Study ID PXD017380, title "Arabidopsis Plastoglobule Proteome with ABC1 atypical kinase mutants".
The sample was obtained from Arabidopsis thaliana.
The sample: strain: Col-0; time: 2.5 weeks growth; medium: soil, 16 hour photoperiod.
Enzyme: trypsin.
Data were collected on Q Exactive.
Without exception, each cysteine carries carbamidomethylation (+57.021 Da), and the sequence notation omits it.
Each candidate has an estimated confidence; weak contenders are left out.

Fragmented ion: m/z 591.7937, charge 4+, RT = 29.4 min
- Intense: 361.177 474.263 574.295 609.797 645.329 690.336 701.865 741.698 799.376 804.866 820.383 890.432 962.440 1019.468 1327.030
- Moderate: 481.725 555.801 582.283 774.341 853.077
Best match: AAENRQEYLAAKEEADTLEGR [probable]
Calculated monoisotopic mass: 2363.1353 Da
Error: +4.4 ppm
Bonds covered: 9 of 20
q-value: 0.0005
Measured neutral mass: 2363.146 Da
Residues whose order the peaks leave open: A1-E7, A11-K12, E14-A15, D16-T17, E19-R21
Labelled peaks: 361.177 = y(3); 474.263 = y(4); 481.725 = b(8)++; 609.797 = y(11)++; 645.329 = y(12)++; 690.336 = y(6); 701.865 = y(13)++; 799.376 = b(7); 890.432 = y(8); 962.440 = b(8); 1019.468 = y(9)